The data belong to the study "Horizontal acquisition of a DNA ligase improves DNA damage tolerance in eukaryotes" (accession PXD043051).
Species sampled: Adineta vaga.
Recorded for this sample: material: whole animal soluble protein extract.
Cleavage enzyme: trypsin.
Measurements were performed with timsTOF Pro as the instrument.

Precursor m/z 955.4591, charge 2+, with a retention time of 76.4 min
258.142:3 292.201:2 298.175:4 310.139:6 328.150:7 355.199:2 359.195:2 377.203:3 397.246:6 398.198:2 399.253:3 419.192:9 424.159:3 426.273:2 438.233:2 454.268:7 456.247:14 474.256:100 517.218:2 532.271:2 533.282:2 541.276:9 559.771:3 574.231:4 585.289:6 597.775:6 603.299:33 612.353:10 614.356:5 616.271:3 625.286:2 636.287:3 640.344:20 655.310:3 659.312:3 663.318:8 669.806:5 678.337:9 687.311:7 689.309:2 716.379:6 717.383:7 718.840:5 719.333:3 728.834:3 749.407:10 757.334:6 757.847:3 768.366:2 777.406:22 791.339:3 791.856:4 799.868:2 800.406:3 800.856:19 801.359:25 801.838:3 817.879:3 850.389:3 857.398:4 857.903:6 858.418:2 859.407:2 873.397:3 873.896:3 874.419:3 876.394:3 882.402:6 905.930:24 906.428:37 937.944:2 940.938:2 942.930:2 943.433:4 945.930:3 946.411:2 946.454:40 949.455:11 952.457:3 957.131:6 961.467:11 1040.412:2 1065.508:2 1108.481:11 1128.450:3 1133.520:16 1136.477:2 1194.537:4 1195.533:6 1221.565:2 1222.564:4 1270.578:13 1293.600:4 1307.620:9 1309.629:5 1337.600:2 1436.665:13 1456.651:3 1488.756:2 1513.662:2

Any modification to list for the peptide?
Modifications to report: none.

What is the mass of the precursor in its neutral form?
(m/z − 1.00728) × 2 = 1908.904 Da.

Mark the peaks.
377.203 y3 +TEK; 474.256 y4 +P; 603.299 y5 +E; 716.379 y6 +I; 961.467 y8 +NM; 1133.520 y10 +GD; 1270.578 y11 +H; 1456.651 y12 +W; 728.834 y12(2+); 1513.662 y13 +G; 757.334 y13(2+); 800.856 y14(2+) +S; 857.398 y15(2+) +I; 905.930 y16(2+) +P; 397.246 b4; 454.268 b5 +G; 640.344 b6 +W; 777.406 b7 +H; 949.455 b9 +GD; 1194.537 b11 +NM; 597.775 b11(2+); 1307.620 b12 +I; 1436.665 b13 +E; 718.840 b13(2+); 817.879 b15(2+) +PT; 882.402 b16(2+) +E; 258.142 y2-H2O; 359.195 y3-H2O; 456.247 y4-H2O; 585.289 y5-H2O; 791.856 y14-H2O(2+); 292.201 b3-H2O; 873.397 b16-H2O(2+); 873.896 b16-NH3(2+); 426.273 a5; 612.353 a6; 749.407 a7; 946.454 precursor-H2O(2+); 298.175 int PIS; 310.139 int EPT-H2O; 328.150 int EPT; 355.199 int PISG; 424.159 int HGDN; 541.276 int PISGW; 678.337 int PISGWH; 801.359 y14(2+) iso1; 857.903 y15(2+) iso1; 906.428 y16(2+) iso1; 1195.533 b11 iso1

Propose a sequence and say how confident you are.
VPISGWHGDNMIEPTEK (prob. 99%)

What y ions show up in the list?
y3, y4, y5, y6, y8, y10, y11, y12, y13, y14, y15 and y16.